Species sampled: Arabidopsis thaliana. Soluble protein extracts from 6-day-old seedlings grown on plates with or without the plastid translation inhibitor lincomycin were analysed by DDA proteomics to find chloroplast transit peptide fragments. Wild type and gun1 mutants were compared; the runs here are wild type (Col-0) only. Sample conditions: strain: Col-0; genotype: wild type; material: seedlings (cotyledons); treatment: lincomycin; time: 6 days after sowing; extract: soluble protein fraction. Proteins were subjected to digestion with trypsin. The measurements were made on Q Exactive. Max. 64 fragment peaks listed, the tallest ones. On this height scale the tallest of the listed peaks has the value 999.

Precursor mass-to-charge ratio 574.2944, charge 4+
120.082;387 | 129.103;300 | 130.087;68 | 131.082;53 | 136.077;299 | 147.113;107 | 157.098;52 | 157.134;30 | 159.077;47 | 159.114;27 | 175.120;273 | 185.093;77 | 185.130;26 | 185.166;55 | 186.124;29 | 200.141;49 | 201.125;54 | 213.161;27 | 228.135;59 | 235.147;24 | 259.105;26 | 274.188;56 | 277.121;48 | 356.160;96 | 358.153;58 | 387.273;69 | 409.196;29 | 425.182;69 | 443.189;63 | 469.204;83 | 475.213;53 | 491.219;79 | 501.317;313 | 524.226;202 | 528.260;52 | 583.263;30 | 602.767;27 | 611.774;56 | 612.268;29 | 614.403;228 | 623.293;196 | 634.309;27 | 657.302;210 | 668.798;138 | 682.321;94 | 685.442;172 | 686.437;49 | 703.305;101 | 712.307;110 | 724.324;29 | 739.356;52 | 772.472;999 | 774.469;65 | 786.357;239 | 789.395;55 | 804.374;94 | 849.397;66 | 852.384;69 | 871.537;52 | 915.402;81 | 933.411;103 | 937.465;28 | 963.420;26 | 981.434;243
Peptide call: VKEDHDGAEPSGNSVSAINLVR
Confidence: 0.99
Modifications: none
Elemental formula: C95H156N30O36
Calculated monoisotopic mass: 2293.1299 Da
Explained intensity: 54%
Precursor neutral mass: 2293.148 Da
Residues whose order the peaks leave open: V1-D6, G7-A8, P10-S11
Fragment matches: 131.082 SA-CO internal, 157.098 PS-CO internal, 157.134 AI-CO internal, 159.077 SA internal, 175.120 y1, 185.093 PS internal, 185.130 AI internal, 185.166 LV-CO internal, 200.141 IN-CO internal, 213.161 LV internal, 228.135 IN internal, 259.105 SGN internal, 274.188 y2, 356.160 PSGN internal, 387.273 y3, 443.189 PSGNS internal, 475.213 b14+++, 491.219 b9++, 501.317 y4, 583.263 b11++, 602.767 b12-H2O++, 611.774 b12++, 614.403 y5, 668.798 b13++, 685.442 y6, 703.305 b14-H2O++, 712.307 b14++, 724.324 b6, 772.472 y7, 852.384 b8, 871.537 y8, 963.420 b9-H2O, 981.434 b9